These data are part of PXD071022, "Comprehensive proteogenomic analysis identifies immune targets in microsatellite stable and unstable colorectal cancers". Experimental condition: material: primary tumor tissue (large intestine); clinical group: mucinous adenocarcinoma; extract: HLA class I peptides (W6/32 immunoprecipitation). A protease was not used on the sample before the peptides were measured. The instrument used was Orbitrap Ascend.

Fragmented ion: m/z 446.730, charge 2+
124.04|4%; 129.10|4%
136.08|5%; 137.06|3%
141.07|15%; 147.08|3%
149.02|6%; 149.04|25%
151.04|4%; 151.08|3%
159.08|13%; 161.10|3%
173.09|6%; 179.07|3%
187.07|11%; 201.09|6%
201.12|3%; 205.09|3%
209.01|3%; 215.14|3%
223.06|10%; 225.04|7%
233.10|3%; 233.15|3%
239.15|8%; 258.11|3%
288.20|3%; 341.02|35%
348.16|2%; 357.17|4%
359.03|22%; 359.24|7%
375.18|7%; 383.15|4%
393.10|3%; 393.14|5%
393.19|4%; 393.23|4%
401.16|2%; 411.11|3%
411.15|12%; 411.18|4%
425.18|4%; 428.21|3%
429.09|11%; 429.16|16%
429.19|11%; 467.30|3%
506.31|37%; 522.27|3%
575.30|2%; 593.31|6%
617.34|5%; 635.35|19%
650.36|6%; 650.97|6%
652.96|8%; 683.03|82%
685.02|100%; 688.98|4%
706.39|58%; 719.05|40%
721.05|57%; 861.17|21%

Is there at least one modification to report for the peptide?
Nope.

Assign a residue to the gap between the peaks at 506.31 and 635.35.
Observed difference: 129.04. Matching residue: glutamate (E). Residue mass: 129.04.

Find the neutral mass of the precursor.
Result 891.445 Da; calc: (m/z − 1.00728) × 2.

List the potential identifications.
* GEAEFARI 99%

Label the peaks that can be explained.
288.20 -> y2; 359.24 -> y3; 506.31 -> y4; 635.35 -> y5; 706.39 -> y6; 187.07 -> b2; 258.11 -> b3; 617.34 -> y5-H2O; 159.08 -> a2; 348.16 -> internal AEF

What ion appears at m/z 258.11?
m/z: 258.11 | Ion: b3 | Description: the first 3 residues (GEA), charge 1+

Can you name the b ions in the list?
b2 and b3.

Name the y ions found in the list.
y2, y3, y4, y5 and y6.

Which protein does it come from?
Alpha-actinin-1 (ACTN1, P12814), residues 788 to 795; the same sequence is also encoded elsewhere (other genes: 1).